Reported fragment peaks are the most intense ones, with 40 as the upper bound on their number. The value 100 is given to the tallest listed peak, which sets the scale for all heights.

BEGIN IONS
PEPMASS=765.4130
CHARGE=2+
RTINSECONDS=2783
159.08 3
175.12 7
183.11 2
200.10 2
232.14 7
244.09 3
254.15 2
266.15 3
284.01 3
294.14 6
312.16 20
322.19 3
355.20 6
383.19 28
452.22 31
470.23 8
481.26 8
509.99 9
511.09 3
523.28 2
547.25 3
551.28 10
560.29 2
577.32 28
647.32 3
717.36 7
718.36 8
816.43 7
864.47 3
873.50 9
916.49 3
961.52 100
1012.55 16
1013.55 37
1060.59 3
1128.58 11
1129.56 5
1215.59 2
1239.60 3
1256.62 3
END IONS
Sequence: (-17.03)-QSLASVPSSLPPHAR (confidence 0.99)
Calculated mass: 1528.7998 Da
Error: +7.6 ppm
Explained intensity: 63%
Backbone bonds with an ion: 7 of 14
From protein: Transforming growth factor beta activator LRRC33 (NRROS, Q86YC3)
Position in protein: 46-60
Stretches of unproven order: Q1-L3, S8-L10, P11-A14
What each peak is: 175.12 (y1+), 577.32 (y5+), 864.47 (y8+), 961.52 (y9+), 481.26 (y9++), 1060.59 (y10+), 312.16 (b3+), 383.19 (b4+), 470.23 (b5+), 560.29 (y5-NH3+), 294.14 (b3-H2O+), 452.22 (b5-H2O+), 551.28 (b6-H2O+), 355.20 (a4+), 159.08 (AS internal)

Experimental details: Material from Homo sapiens was analysed. These are HCD spectra.